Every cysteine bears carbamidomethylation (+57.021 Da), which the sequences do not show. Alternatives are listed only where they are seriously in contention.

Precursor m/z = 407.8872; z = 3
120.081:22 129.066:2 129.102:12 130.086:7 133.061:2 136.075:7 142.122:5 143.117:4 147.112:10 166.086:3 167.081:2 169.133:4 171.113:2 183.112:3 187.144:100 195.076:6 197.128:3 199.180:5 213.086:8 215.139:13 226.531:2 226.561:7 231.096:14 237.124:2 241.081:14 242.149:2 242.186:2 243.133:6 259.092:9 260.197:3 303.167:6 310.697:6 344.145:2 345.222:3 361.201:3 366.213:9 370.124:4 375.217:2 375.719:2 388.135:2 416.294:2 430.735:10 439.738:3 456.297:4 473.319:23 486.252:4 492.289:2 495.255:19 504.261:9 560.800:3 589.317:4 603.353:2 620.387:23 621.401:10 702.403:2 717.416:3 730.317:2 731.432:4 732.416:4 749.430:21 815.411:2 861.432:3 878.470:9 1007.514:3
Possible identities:
1. TIEEEFGRLK: 0.99
Formula: C54H88N14O18
Mass error: -0.3 ppm
Share of listed intensity explained: 75%
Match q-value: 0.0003
Protein: Ornithine carbamoyltransferase (argF, A0ABX5QQI8)
Residues: 145-154
Organism: Fervidobacterium changbaicum
Specificity: one end was not made by the enzyme
Explained peaks: 120.081 = Imm-F; 129.102 = y_1-18; 130.086 = y_1-17; 147.112 = y_1; 187.144 = a_2; 197.128 = b_2-18; 215.139 = b_2; 231.096 = internal-EE-28; 241.081 = internal-EE-18; 242.186 = y_2-18; 243.133 = internal-IE; 259.092 = internal-EE; 260.197 = y_2; 310.697 = y_5^2; 361.201 = internal-FGR; 366.213 = y_6-18^2; 370.124 = internal-EEE-18; 375.217 = y_6^2; 388.135 = internal-EEE; 416.294 = y_3; 430.735 = y_7-18^2; 439.738 = y_7^2; 456.297 = y_4-17; 473.319 = y_4; 495.255 = y_8-18^2; 504.261 = y_8^2; 560.800 = y_9^2; 620.387 = y_5; 749.430 = y_6; 878.470 = y_7; 1007.514 = y_8

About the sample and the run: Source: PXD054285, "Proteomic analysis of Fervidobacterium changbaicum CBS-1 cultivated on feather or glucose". The material is from Fervidobacterium changbaicum. The sample: strain: CBS-1; genome: CP026721. Enzymatic digestion was performed using trypsin. These spectra were measured on Orbitrap Exploris 480.